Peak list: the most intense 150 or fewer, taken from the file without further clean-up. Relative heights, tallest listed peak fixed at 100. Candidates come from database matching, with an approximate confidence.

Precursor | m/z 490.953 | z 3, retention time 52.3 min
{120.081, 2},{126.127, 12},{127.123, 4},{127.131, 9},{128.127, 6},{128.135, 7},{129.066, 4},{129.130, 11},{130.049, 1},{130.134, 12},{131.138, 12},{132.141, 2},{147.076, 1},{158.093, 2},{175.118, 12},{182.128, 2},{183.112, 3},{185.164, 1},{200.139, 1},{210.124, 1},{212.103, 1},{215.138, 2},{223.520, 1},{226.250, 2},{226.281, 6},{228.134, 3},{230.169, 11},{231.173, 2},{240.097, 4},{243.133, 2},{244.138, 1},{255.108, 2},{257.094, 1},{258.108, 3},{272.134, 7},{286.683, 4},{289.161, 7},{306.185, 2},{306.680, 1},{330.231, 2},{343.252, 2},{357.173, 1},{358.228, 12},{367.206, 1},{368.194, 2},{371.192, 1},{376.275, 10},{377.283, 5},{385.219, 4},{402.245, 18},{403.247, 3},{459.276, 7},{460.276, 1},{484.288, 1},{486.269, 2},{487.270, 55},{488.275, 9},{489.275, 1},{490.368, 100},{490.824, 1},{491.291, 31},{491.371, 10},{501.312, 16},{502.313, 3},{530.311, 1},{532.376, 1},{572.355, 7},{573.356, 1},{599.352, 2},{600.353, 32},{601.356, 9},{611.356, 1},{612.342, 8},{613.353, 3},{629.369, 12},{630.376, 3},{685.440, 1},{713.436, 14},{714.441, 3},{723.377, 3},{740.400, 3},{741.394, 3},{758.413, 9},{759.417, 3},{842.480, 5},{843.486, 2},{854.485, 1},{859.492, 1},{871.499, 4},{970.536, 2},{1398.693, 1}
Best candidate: (tmt)-QEILEQVLNR [almost certain]
Calculated mass: 1469.8405 Da | Explained intensity: 64% | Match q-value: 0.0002 | Organism: Homo sapiens | Order not shown by the fragments: none
Peaks accounted for: 126.127 (reporter ion), 127.123 (reporter ion), 127.131 (reporter ion), 128.127 (reporter ion), 128.135 (reporter ion), 129.130 (reporter ion), 130.134 (reporter ion), 131.138 (reporter ion), 132.141 (reporter ion M+1), 158.093 (y1-NH3), 175.118 (y1), 200.139 (int(QV-CO)), 215.138 (int(EI-CO)), 228.134 (int(QV)), 230.169 (intact tag), 231.173 (intact tag M+1), 240.097 (int(EQ-H2O)), 243.133 (int(EI)), 258.108 (int(EQ)), 272.134 (y2-NH3), 289.161 (y2), 330.231 (a1), 357.173 (int(EQV)), 358.228 (b1), 371.192 (int(LEQ)), 385.219 (y3-NH3), 402.245 (y3), 403.247 (y3 M+1), 459.276 (a2), 460.276 (a2 M+1), 484.288 (y4-NH3), 487.270 (b2), 488.275 (b2 M+1), 489.275 (b2 M+2), 501.312 (y4), 502.313 (y4 M+1), 572.355 (a3), 573.356 (a3 M+1), 600.353 (b3), 601.356 (b3 M+1), 612.342 (y5-NH3), 629.369 (y5), 630.376 (y5 M+1), 685.440 (a4), 713.436 (b4), 714.441 (b4 M+1), 740.400 (y6-H2O), 741.394 (y6-NH3), 758.413 (y6), 759.417 (y6 M+1), 842.480 (b5), 843.486 (b5 M+1), 871.499 (y7), 970.536 (b6)

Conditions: The sample was taken from Homo sapiens. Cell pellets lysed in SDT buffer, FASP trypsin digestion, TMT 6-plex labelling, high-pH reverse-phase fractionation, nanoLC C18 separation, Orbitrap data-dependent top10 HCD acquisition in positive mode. The sample: strain: SaOS-2; material: osteosarcoma cells; tmt mix: MST4 overexpression and empty vector control, three replicates each. Digestion of the proteins employed trypsin. Acquired on Orbitrap Fusion with HCD.